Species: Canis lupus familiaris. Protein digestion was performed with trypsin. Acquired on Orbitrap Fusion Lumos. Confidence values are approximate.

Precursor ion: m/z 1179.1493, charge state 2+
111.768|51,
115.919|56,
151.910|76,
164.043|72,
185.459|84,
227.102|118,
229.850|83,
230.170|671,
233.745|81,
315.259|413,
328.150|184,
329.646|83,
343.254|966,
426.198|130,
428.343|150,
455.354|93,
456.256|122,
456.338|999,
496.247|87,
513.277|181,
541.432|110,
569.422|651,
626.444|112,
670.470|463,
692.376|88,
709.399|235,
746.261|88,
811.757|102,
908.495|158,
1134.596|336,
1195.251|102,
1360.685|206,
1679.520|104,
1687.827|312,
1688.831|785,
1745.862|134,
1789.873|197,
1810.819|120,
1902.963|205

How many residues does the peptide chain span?
Residue count: 20.

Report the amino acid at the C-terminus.
Arginine [R].

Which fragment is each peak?
- y4, 456.256
- y5, 513.277
- y7, 709.399
- y9, 908.495
- y11, 1134.596
- y13, 1360.685
- y16, 1687.827
- b1, 343.254
- b2, 456.338
- b3, 569.422
- b4, 670.470
- y5-NH3, 496.247
- y7-NH3, 692.376
- a1, 315.259
- a2, 428.343
- a3, 541.432
- PE internal, 227.102
- TPE internal, 328.150
- PEAQ internal, 426.198
- intact tag, 230.170

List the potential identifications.
1. (tmt)-LIITPETPEPEAQPVGPPSR, probability 99%

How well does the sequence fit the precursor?
Theoretical m/z = 1179.1493, thus error = 0.0 ppm.

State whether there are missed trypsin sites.
Zero missed sites.

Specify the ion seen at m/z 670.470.
The identity of the m/z 670.470 peak is b4: the first 4 residues (LIIT), charge 1+.